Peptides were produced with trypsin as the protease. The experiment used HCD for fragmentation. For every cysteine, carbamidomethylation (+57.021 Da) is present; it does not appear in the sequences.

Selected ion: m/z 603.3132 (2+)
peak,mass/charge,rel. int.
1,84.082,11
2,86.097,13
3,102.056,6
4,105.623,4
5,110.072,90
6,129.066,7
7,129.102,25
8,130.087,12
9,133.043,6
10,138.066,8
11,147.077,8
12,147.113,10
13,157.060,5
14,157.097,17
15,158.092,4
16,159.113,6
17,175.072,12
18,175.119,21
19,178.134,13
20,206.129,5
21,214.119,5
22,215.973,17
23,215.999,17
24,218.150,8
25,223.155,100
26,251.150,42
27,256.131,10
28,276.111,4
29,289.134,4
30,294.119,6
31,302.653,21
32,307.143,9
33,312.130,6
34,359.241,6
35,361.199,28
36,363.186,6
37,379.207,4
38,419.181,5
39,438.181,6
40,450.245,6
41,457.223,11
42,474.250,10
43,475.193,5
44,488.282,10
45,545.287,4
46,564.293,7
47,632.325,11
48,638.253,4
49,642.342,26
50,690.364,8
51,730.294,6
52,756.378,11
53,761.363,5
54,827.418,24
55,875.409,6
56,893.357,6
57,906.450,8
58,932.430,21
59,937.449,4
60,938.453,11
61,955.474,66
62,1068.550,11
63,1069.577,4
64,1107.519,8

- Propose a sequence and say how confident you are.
  HIQANPAPAMR [very strong, 99%]

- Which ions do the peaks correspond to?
  a2 at 223.155, imm(H) at 110.072, y9 at 955.474, b2 at 251.150, b3-H2O at 361.199, y6 at 642.342, y8 at 827.418, y1 at 175.119, imm(L/I) at 86.097, y9-NH3 at 938.453, y10 at 1068.550, y7 at 756.378, y4-NH3 at 457.223, y4 at 474.250, b5 at 564.293, b4 at 450.245, y5 at 545.287, y1-NH3 at 158.092, y2-NH3 at 289.134, b3 at 379.207

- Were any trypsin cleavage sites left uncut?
  No missed cleavages.

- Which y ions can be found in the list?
  y1, y4, y5, y6, y7, y8, y9 and y10.

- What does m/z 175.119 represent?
  The signal at m/z 175.119 is annotated y1: the last residue (R), charge 1+.

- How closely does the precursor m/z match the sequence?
  Theoretical m/z 603.3140; mass error -1.4 ppm.